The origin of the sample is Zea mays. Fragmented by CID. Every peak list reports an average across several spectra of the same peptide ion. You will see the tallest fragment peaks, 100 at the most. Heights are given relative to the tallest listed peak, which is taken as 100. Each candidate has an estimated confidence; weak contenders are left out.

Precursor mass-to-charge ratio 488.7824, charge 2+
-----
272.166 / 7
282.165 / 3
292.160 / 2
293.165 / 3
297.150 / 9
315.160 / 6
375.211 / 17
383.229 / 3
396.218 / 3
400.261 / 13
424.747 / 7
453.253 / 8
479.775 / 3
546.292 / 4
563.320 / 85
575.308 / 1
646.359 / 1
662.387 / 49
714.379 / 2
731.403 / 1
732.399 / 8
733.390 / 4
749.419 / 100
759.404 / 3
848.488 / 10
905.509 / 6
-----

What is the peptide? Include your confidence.
1. AGVSVYKPR 0.99

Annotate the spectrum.
y2 (272.166) | y3 (400.261) | y4 (563.320) | y4++ (282.165) | y5 (662.387) | y6 (749.419) | y6++ (375.211) | y7 (848.488) | y7++ (424.747) | y8 (905.509) | y8++ (453.253) | b4 (315.160) | y3-NH3 (383.229) | y4-NH3 (546.292) | y6-H2O (731.403) | y6-NH3 (732.399) | b4-H2O (297.150) | b5-H2O (396.218) | prec-H2O++ (479.775) | internal YK (292.160) | y6-NH3 13C (733.390)